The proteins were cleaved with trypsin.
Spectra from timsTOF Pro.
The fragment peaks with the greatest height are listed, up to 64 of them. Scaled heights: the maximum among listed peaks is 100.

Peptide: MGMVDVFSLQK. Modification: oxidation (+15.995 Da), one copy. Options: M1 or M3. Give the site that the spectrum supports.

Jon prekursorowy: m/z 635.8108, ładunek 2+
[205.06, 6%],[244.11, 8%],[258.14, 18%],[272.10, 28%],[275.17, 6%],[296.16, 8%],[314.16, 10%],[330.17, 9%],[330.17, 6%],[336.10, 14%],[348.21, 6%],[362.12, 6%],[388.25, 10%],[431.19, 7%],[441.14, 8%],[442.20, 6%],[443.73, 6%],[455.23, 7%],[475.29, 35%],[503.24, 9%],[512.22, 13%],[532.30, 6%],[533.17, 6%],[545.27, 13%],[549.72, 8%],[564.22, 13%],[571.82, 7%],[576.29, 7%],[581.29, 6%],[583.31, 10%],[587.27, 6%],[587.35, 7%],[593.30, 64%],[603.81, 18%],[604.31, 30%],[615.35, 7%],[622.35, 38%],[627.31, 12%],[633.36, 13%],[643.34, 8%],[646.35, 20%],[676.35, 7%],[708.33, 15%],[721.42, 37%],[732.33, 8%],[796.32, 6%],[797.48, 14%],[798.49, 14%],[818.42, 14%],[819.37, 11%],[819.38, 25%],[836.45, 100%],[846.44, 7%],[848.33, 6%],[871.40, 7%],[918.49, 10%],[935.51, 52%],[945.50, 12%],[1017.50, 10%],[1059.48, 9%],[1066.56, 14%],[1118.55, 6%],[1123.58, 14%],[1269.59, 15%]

site: M1 | peptide: M(ox)GMVDVFSLQK. Ion evidence (b2 at 205.06, y9 at 1066.56 and y10 at 1123.58) fits M1, not M3.

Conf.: confident
Annotated peaks: b2 at 205.06, y2-NH3 at 258.14, b3-CH4SO at 272.10, y2 at 275.17, b3 at 336.10, y3 at 388.25, y4 at 475.29, precursor-CH4SO 2+ at 603.81, y5 at 622.35, precursor-NH3 2+ at 627.31, y6 at 721.42, b7-CH4SO at 732.33, b8-CH4SO at 819.37, y7 at 836.45, y8-NH3 at 918.49, y8 at 935.51, y9 at 1066.56, y10 at 1123.58